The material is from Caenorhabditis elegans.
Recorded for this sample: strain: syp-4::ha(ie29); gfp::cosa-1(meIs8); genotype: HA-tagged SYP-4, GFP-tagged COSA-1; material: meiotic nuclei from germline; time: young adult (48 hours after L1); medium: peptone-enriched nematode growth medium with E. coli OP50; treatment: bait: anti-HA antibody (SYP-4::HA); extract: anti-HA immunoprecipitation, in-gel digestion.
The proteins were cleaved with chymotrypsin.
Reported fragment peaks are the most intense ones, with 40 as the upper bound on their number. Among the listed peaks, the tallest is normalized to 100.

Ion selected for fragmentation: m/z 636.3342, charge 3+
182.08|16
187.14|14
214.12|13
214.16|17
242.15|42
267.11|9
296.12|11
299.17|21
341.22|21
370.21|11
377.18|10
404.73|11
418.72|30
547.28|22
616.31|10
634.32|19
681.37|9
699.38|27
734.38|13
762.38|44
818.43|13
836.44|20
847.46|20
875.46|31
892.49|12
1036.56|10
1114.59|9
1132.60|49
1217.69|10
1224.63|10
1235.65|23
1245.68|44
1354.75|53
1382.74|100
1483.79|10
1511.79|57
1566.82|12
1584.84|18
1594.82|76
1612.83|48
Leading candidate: RTTSTSQLKEIHETLY
ID confidence: almost certain, 99%
Other contenders: none found
Modified residues: none | Formula: C82H135N23O29 | Calculated monoisotopic mass: 1905.9796 Da | Mass error: +0.6 ppm | Share of listed intensity explained: 72% | Neutral mass: 1905.981 Da | Residues whose order the peaks leave open: R1-T5, K9-E10
Matched peaks: 182.08 [y1+], 214.16 [internal-QL-CO], 242.15 [internal-QL], 267.11 [internal-HE], 547.28 [b5+], 616.31 [b6-H2O+], 634.32 [b6+], 734.38 [a7+], 762.38 [b7+], 847.46 [a8+], 875.46 [b8+], 1114.59 [b10-H2O+], 1132.60 [b10+], 1217.69 [a11+], 1245.68 [b11+], 1354.75 [a12+], 1382.74 [b12+], 1483.79 [a13+], 1511.79 [b13+], 1584.84 [a14+], 1594.82 [b14-H2O+], 1612.83 [b14+]